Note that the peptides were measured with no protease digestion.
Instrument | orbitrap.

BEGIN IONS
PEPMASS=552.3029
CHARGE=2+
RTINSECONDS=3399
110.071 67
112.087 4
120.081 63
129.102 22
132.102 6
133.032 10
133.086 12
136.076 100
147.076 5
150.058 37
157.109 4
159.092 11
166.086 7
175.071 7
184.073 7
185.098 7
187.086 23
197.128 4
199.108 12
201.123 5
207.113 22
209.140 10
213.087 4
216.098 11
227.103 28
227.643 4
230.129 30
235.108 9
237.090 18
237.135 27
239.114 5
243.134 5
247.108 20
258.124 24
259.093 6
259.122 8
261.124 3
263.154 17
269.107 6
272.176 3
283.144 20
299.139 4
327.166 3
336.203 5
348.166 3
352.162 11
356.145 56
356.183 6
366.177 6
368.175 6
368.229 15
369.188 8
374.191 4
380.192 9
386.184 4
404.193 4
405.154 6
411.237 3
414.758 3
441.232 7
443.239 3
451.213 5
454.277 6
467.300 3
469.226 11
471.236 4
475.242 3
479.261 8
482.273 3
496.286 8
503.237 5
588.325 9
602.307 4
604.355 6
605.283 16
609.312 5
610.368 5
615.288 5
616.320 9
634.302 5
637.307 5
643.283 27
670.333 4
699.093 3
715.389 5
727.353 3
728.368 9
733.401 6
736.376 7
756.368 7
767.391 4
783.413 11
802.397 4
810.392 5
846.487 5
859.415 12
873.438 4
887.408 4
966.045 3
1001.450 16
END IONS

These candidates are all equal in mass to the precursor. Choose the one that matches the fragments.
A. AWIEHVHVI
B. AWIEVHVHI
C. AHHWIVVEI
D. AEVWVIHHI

It is A, AWIEHVHVI. b and y ions that find a matching peak: 10 for A, 7 for B, 1 for C and 1 for D.

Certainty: almost certain
Fragment matches: imm(H) = 110.071, y1 = 132.102, imm(W) = 159.092, a2 = 230.129, b2 = 258.124, y3 = 368.229, y4 = 467.300, y5 = 604.355, a5 = 609.312, b5 = 637.307, y6-H2O = 715.389, y6 = 733.401, b6 = 736.376, y7 = 846.487, b7 = 873.438
Further peaks fit a co-eluting peptide: AYVHMVTHF, 2+, precursor 552.77. Ions: y1 = 166.086, b2 = 235.108, y3 = 404.193, b4 = 471.236, y5 = 634.302, b7 = 802.397